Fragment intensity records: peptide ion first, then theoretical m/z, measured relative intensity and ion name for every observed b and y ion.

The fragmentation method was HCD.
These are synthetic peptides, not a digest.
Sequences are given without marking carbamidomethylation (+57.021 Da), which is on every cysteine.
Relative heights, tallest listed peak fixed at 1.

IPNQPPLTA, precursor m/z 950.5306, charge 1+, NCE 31
211.144 0.05 b2
325.187 0.03 b3
401.239 0.04 y4
453.246 0.14 b4
498.292 1.00 y5
550.298 0.05 b5
647.351 0.03 b6
760.435 0.04 b7
837.446 0.06 y8

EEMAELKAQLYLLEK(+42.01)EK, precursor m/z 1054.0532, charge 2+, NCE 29
147.113 0.09 y1
259.092 0.61 b2
276.155 0.15 y2
390.133 0.16 b3
446.261 0.63 y3
461.170 0.20 b4
575.304 0.57 y4
590.213 0.41 b5
688.388 0.23 y5
703.297 0.19 b6
759.451 0.12 y12++
801.472 0.35 y6
902.429 0.41 b8
964.535 0.56 y7
1077.619 0.36 y8
1205.678 0.19 y9
1276.715 1.00 y10
1404.810 0.33 y11

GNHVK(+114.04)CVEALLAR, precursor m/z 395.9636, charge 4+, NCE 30
175.119 0.35 y1
180.124 0.05 y3++
236.666 0.03 y4++
246.156 0.65 y2
309.131 0.16 b3
359.240 1.00 y3
405.687 0.05 b6++
408.199 0.14 b4
455.222 0.07 b7++
472.324 0.20 y4
519.743 0.03 b8++
543.361 0.08 y5
555.261 0.05 b9++
650.337 0.07 b5
672.404 0.02 y6
810.368 0.03 b6
909.436 0.02 b7

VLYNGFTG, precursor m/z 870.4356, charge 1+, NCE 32
177.087 0.28 y2
213.160 1.00 b2
324.155 0.17 y3
376.223 0.31 b3
490.266 0.17 b4
495.220 0.09 y5
547.287 0.18 b5
658.283 0.12 y6

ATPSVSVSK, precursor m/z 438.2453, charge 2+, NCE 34
147.113 0.12 y1
173.092 0.29 b2
234.145 0.28 y2
333.213 0.09 y3
352.203 1.00 y7++
420.245 0.31 y4
519.314 0.28 y5
606.346 0.78 y6
703.398 0.59 y7

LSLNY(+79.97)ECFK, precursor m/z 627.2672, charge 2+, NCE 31
147.113 0.08 y1
201.123 0.30 b2
294.181 0.07 y2
454.212 0.17 y3
470.667 0.10 y6++
527.209 0.29 y7++
570.725 0.05 y8++
583.254 0.18 y4
671.280 0.02 b5
826.284 0.39 y5
940.327 1.00 y6
1053.411 0.43 y7
1140.443 0.44 y8

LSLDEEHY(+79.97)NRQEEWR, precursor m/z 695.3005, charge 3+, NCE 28
175.119 0.09 y1
201.123 0.27 b2
361.198 0.26 y2
429.234 0.07 b4
452.225 0.01 y6++
490.241 0.01 y3
509.247 0.05 y7++
591.229 0.07 b9++
619.283 0.01 y4
630.761 0.15 y8++
669.280 0.05 b10++
699.291 0.34 y9++
747.342 0.02 y5
763.812 0.20 y10++
797.830 0.02 b12++
824.378 0.02 b7
828.334 0.38 y11++
862.352 0.22 b13++
885.847 1.00 y12++
942.389 0.71 y13++
955.391 0.02 b14++
985.905 0.75 y14++

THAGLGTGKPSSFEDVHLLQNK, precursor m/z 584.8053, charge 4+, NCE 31
147.113 0.15 y1
239.114 1.00 b2
261.156 0.20 y2
310.151 0.33 b3
367.172 0.13 b4
376.724 0.46 y6++
389.214 0.13 y3
412.225 0.02 b9++
426.259 0.62 y7++
480.257 0.20 b5
483.772 0.02 y8++
502.298 0.39 y4
505.260 0.48 y13+++
537.278 0.17 b6
548.293 0.05 y9++
574.613 0.12 b17+++
600.648 0.02 y16+++
612.308 0.11 b18+++
615.382 0.49 y5
619.655 0.05 y17+++
621.317 0.05 b13++
621.828 0.06 y10++
638.326 0.15 b7
657.350 0.09 y18+++
665.344 0.18 y11++
676.357 0.18 y19+++
685.839 0.03 b14++
692.688 0.02 b20+++
695.347 0.23 b8
700.036 0.47 y20+++
708.859 0.29 y12++
730.703 0.02 b21+++
743.352 0.36 b15++
752.441 0.30 y6
757.386 0.90 y13++
792.886 0.07 b16++
823.442 0.17 b9
849.944 0.06 y15++
851.510 0.09 y7
928.979 0.10 y17++
966.537 0.10 y8
985.521 0.02 y18++
1095.579 0.06 y9
1242.648 0.04 y10
1329.680 0.05 y11
1416.712 0.04 y12
1513.765 0.03 y13

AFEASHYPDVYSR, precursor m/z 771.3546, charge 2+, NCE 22
175.119 0.06 y1
219.113 0.09 b2
262.151 0.05 y2
348.155 0.12 b3
419.193 0.08 b4
425.214 0.10 y3
506.225 0.07 b5
518.746 0.19 y8++
524.283 0.42 y4
562.262 0.16 y9++
597.781 0.30 y10++
639.310 0.03 y5
643.283 0.30 b6
662.302 0.27 y11++
735.836 0.09 y12++
736.362 1.00 y6
806.347 0.68 b7
899.426 0.51 y7
1018.427 0.23 b9
1036.485 0.25 y8
1117.495 0.06 b10
1123.517 0.15 y9
1194.554 0.07 y10
1280.558 0.03 b11
1323.596 0.02 y11

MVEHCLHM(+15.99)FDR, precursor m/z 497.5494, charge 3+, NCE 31
175.119 0.50 y1
219.111 0.03 y3++
231.116 0.43 b2
290.146 0.08 y2
292.628 0.02 y4++
360.159 0.06 b3
361.158 0.11 y5++
417.700 0.03 y6++
437.214 0.35 y3
454.199 0.31 b7++
497.715 0.23 y7++
527.717 0.04 b8++
566.245 1.00 y8++
584.250 0.44 y4
630.766 0.83 y9++
658.765 0.02 b10++
680.300 0.58 y10++
721.309 0.34 y5
834.393 0.21 y6
907.391 0.04 b7
994.423 0.38 y7
1131.482 0.02 y8

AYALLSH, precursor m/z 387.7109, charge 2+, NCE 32
156.077 1.00 y1
235.108 0.37 b2
243.109 0.94 y2
306.145 0.06 b3
356.193 0.33 y3
469.277 0.17 y4
540.314 0.34 y5
703.377 0.01 y6

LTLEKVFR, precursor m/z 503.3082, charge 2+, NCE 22
175.119 0.08 y1
215.139 0.35 b2
322.187 0.12 y2
328.223 0.02 b3
339.700 0.02 y5++
396.242 1.00 y6++
421.256 0.24 y3
446.766 0.83 y7++
457.266 0.16 b4
549.351 0.39 y4
585.361 0.04 b5
678.393 0.44 y5
684.429 0.07 b6
791.477 0.66 y6
831.497 0.06 b7
892.525 0.10 y7